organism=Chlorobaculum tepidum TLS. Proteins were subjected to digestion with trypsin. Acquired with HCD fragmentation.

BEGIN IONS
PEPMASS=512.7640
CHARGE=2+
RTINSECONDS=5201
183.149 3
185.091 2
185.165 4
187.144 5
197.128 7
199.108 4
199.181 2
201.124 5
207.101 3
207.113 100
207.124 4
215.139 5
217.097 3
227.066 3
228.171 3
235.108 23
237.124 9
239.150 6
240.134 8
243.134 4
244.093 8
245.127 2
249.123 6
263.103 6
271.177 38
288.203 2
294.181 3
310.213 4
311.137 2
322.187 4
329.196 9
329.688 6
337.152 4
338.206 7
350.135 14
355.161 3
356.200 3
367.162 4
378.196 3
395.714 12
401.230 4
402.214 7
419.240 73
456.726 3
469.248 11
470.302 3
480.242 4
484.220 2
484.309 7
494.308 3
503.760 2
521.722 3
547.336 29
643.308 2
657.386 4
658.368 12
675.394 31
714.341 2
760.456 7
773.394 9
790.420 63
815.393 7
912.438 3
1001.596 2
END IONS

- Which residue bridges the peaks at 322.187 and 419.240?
  Observed 97.053, residue mass 97.053, matched to proline (P).

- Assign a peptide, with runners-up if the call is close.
  SFDQKPFR
Match confidence: 0.99

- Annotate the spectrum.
  207.113	a2
217.097	b2-H2O
235.108	b2
244.093	int. DQ
245.127	int. PF
263.103	int. FD
322.187	y2
329.688	y5-NH3++
350.135	b3
395.714	y6++
401.230	y3-H2O
402.214	y3-NH3
419.240	y3
469.248	y7++
503.760	p-H2O++
547.336	y4
658.368	y5-NH3
675.394	y5
773.394	y6-NH3
790.420	y6

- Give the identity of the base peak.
  Ion a2 is the peak at m/z 207.113: the first 2 residues (SF), charge 1+, minus CO.

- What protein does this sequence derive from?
  Tryptophan synthase beta chain (trpB-2, Q8KFX8), residues 164 to 171.

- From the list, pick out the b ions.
  b2 and b3.

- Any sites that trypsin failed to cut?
  Zero.